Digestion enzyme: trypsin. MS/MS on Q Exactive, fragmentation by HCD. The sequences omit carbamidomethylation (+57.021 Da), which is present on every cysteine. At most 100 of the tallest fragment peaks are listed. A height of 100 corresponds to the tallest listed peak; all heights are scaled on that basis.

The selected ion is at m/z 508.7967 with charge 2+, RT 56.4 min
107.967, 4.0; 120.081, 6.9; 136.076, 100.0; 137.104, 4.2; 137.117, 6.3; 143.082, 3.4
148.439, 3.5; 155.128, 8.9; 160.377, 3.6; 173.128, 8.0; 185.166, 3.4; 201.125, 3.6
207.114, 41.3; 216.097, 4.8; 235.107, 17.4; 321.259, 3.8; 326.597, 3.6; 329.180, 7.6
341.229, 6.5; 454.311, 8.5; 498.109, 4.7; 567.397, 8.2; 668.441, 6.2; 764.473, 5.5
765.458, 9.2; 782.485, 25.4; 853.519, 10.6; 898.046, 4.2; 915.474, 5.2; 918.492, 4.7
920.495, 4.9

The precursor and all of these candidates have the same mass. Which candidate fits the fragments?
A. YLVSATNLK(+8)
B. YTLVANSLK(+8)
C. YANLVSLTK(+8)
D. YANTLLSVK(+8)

D - YANTLLSVK(+8). Ion matches (b and y): 2 for A, 2 for B, 5 for C and 8 for D.

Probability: 99%
Interpreted peaks:
ion	m/z
Imm-Y	136.076
y(1)-H2O	137.117
y(1)	155.128
int(LS-CO)	173.128
int(LS)	201.125
a(2)	207.114
int(NT)	216.097
b(2)	235.107
int(NTL)	329.180
y(3)	341.229
y(4)	454.311
y(5)	567.397
y(6)	668.441
y(7)-H2O	764.473
y(7)-NH3	765.458
y(7)	782.485
y(8)	853.519